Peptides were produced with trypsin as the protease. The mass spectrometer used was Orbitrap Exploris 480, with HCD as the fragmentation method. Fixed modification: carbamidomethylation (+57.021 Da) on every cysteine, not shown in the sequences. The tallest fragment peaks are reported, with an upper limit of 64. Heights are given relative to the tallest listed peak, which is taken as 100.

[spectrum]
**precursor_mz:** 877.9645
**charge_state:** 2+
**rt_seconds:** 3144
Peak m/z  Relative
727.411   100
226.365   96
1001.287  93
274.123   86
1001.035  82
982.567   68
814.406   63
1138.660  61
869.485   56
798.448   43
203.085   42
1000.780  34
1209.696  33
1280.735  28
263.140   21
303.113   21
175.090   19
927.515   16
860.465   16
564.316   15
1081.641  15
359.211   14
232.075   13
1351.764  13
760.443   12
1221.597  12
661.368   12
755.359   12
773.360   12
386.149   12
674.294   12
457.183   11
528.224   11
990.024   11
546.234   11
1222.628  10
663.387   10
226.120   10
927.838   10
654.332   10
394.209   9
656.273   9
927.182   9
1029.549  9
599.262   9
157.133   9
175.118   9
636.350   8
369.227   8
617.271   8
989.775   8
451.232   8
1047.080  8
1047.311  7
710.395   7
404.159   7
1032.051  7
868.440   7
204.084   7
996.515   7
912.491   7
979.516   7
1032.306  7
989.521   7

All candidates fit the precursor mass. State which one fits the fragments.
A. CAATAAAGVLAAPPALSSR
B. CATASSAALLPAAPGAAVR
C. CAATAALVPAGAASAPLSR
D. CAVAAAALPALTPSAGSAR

Candidate A. Per candidate, the matched b and y ions number 18 for A, 4 for B, 8 for C and 2 for D.

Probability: 0.99
Fragment ions: 175.118 is y1; 232.075 is b2; 303.113 is b3; 386.149 is b4-H2O; 404.159 is b4; 457.183 is b5-H2O; 528.224 is b6-H2O; 546.234 is b6; 599.262 is b7-H2O; 617.271 is b7; 674.294 is b8; 727.411 is y7; 773.360 is b9; 798.448 is y8; 868.440 is b10-H2O; 869.485 is y9; 982.567 is y10; 1081.641 is y11; 1138.660 is y12; 1209.696 is y13; 1222.628 is b14; 1280.735 is y14; 1351.764 is y15